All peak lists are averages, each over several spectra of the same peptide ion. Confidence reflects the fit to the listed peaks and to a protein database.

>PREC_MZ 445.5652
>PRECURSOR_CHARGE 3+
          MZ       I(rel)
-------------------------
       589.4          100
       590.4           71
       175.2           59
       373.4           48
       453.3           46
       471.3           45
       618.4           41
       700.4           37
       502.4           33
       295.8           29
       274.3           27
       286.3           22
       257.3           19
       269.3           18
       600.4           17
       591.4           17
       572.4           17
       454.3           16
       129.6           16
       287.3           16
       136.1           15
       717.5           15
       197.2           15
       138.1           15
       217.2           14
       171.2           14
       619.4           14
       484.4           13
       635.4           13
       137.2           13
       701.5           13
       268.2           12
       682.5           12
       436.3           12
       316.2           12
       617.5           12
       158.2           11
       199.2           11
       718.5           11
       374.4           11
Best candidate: ERQGFQSEVVR
Chance of being right: 0.99
Modified residues: none
Chemical formula: C56H91N19O19
Calculated monoisotopic mass: 1333.6739 Da
Explained intensity: 58%
Bond coverage: 7 of 10
Order not shown by the fragments: E1-G4
Annotation: 158.2 (y1-NH3) | 175.2 (y1) | 257.3 (y2-NH3) | 268.2 (b2-H2O) | 269.3 (b2-NH3) | 274.3 (y2) | 286.3 (b2 or y5-H2O^2+) | 373.4 (y3) | 374.4 (y3 iso1) | 453.3 (b4-H2O) | 471.3 (b4) | 484.4 (y4-H2O) | 502.4 (y4) | 589.4 (y5) | 600.4 (b5-H2O) | 618.4 (b5) | 619.4 (b5 iso1) | 717.5 (y6)

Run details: Sample from Zea mays. Precursor fragmentation: HCD. Fragment tolerance: 0.5 m/z.